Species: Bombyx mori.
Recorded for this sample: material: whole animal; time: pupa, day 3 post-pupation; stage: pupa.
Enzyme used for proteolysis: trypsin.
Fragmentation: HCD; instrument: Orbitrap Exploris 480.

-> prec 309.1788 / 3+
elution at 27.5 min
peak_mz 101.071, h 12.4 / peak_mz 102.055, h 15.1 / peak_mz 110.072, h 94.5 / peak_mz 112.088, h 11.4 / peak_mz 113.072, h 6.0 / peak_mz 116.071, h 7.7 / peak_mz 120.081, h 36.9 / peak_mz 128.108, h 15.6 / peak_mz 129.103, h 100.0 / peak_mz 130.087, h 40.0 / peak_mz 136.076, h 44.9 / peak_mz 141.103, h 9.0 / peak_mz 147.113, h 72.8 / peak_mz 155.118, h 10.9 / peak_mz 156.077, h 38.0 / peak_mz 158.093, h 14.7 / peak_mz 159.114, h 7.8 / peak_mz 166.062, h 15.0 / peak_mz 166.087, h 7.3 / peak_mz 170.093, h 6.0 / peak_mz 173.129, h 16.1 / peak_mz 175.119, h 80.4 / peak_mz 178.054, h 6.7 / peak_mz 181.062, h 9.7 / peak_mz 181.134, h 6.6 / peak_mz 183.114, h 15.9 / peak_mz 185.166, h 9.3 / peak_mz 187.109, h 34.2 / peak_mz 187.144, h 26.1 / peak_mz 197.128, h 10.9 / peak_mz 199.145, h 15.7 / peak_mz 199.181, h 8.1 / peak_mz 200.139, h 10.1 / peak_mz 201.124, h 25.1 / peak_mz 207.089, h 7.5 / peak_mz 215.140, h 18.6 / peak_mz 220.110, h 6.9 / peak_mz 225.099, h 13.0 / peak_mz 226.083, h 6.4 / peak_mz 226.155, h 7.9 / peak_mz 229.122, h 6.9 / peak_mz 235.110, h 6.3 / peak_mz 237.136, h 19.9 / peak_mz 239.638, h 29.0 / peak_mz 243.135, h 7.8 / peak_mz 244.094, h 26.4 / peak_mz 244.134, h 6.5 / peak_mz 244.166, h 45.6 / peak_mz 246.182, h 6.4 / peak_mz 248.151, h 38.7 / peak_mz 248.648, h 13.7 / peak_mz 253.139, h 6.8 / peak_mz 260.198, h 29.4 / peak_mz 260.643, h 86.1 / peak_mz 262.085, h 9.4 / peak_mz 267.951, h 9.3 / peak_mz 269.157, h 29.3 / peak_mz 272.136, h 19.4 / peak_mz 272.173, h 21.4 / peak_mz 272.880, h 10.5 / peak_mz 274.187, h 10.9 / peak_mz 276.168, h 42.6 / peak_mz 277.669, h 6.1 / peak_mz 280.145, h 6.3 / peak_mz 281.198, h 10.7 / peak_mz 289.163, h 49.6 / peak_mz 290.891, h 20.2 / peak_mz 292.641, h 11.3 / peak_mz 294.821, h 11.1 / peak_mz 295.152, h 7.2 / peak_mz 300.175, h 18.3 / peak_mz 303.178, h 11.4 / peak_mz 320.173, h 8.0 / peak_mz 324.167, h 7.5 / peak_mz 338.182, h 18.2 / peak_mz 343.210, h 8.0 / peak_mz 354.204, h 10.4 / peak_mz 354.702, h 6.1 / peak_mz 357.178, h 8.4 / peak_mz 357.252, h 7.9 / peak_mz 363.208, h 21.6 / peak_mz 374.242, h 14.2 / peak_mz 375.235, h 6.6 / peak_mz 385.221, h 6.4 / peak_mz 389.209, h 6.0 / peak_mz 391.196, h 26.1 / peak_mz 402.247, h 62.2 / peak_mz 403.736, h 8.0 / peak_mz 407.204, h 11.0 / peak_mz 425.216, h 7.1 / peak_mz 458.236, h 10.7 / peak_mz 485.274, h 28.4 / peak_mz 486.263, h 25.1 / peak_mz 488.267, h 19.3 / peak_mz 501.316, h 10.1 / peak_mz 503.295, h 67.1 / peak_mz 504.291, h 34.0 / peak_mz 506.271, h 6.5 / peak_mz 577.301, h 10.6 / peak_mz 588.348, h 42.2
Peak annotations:
175.119,y1
289.163,y2
402.247,y3
501.316,y4
588.348,y5
363.208,y6++
201.124,b2
338.182,b3
425.216,b4
158.093,y1-NH3
272.136,y2-NH3
385.221,y3-NH3
354.204,y6-H2O++
403.736,y7-H2O++
183.114,b2-H2O
320.173,b3-H2O
407.204,b4-H2O
506.271,b5-H2O
173.129,a2
303.178,p-H2O+++
324.167,int(VHS)
110.072,H immonium
112.088,R-NH3 immonium
Sequences that fit:
  TVHSVLNR (50%)
  TVHSVINR (50%)
The sequence fits with Ile and with Leu.
Measured neutral mass: 924.515 Da